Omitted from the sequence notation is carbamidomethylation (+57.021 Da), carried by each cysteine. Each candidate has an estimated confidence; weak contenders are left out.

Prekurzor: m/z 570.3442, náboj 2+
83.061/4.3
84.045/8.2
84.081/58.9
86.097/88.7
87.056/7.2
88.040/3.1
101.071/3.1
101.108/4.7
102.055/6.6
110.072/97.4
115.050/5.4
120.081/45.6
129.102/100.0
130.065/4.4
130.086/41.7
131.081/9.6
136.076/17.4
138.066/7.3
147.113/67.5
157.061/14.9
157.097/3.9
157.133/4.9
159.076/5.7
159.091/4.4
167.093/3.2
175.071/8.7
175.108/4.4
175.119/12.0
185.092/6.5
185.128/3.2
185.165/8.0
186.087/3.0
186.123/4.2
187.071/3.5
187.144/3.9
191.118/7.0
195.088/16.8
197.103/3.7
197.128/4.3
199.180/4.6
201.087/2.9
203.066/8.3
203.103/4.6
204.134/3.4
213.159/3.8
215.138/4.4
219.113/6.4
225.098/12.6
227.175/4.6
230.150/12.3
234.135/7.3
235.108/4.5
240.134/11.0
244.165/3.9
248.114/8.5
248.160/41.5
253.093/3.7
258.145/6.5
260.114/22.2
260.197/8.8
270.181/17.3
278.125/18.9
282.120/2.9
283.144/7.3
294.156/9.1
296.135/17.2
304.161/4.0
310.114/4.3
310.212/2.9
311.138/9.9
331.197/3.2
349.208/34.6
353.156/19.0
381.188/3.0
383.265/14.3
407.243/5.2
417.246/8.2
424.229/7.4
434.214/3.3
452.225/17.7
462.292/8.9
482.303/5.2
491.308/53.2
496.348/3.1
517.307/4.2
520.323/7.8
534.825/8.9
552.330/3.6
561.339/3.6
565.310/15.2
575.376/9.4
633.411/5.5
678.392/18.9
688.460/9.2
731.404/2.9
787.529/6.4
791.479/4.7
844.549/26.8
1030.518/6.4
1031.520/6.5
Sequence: ASHGVILITTK, very strong
Modifications: none | Calculated monoisotopic mass: 1138.6710 Da | Error: +2.5 ppm | Matched intensity: 73% | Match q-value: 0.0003 | Measured neutral mass: 1138.674 Da
Annotated peaks: imm(K-NH3) 84.08, imm(L/I) 86.10, imm(K) 101.11, imm(H) 110.07, y1-H2O 129.10, y1-NH3 130.09, a2 131.08, y1 147.11, int. GV 157.10, b2 159.08, int. HG-CO 167.09, int. TT-CO 175.11, int. TT-H2O 185.09, int. VI-CO 185.17, int. IT-CO 187.14, int. HG 195.09, int. SH-CO 197.10, int. IT-H2O 197.13, int. IL-CO 199.18, int. TT 203.10, int. VI 213.16, int. IT 215.14, int. SH 225.10, int. IL 227.18, y2-H2O 230.15, y2 248.16, int. GVI 270.18, b3-H2O 278.13, int. SHG 282.12, int. HGV 294.16, b3 296.14, y3-H2O 331.20, y3 349.21, b4 353.16, int. SHGV 381.19, int. GVIL 383.27, int. HGVI 407.24, a5 424.23, b5-H2O 434.21, b5 452.23, y4 462.29, y9-H2O²⁺ 482.30, y9²⁺ 491.31, y10²⁺ 534.83, parent-H2O²⁺ 561.34, b6 565.31, y5 575.38, b7 678.39, y6 688.46, y7 787.53, b8 791.48, y8 844.55

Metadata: Digest: trypsin. The spectra come from Q Exactive, and fragmentation was by HCD.